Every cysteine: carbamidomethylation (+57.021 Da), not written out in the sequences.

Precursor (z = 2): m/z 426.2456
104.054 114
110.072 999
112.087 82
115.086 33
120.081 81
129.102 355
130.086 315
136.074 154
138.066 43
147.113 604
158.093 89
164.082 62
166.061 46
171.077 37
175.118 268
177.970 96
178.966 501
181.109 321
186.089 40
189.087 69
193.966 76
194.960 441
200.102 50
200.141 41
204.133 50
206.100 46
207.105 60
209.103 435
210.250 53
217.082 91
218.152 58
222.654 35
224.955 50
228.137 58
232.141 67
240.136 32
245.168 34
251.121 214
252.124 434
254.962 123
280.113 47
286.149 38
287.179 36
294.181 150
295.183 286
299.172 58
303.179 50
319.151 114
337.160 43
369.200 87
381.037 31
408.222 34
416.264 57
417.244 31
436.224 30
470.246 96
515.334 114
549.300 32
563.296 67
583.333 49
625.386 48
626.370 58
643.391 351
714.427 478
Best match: HAQVIAGR (prob. 99%)
Mods: none
Elemental formula: C36H62N14O10
Precursor mass error: -0.8 ppm
Share of listed intensity explained: 40%
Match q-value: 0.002
Source protein: Protein deacetylase HDAC6 (Hdac6, A0A8I6GM68)
Position in protein: 662-669
Assignments:
104.054 114 ?
110.072 999 immonium H
112.087 82 immonium R-NH3
115.086 33 ?
120.081 81 ?
129.102 355 ?
130.086 315 ?
136.074 154 ?
138.066 43 ?
147.113 604 ?
158.093 89 y1-NH3
164.082 62 ?
166.061 46 ?
171.077 37 ?
175.118 268 y1
177.970 96 ?
178.966 501 ?
181.109 321 a2
186.089 40 ?
189.087 69 ?
193.966 76 ?
194.960 441 ?
200.102 50 ?
200.141 41 ?
204.133 50 ?
206.100 46 ?
207.105 60 ?
209.103 435 b2
210.250 53 ?
217.082 91 ?
218.152 58 ?
222.654 35 ?
224.955 50 ?
228.137 58 ?
232.141 67 y2
240.136 32 ?
245.168 34 ?
251.121 214 ?
252.124 434 ?
254.962 123 ?
280.113 47 ?
286.149 38 y3-NH3
287.179 36 ?
294.181 150 ?
295.183 286 ?
299.172 58 int(AQV)
303.179 50 y3
319.151 114 b3-H2O
337.160 43 b3
369.200 87 ?
381.037 31 ?
408.222 34 ?
416.264 57 y4
417.244 31 precursor-H2O^2
436.224 30 b4
470.246 96 ?
515.334 114 y5
549.300 32 ?
563.296 67 ?
583.333 49 ?
625.386 48 ?
626.370 58 y6-NH3
643.391 351 y6
714.427 478 y7

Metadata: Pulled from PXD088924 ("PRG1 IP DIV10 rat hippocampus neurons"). Organism of origin: Rattus norvegicus. Sample conditions: material: primary hippocampal neurons, immunoprecipitate; time: 10 days in vitro. The digesting enzyme was trypsin. The peptides were measured on Q Exactive HF-X. Fragment m/z values are singly charged equivalents where a charge could be assigned, and as recorded otherwise.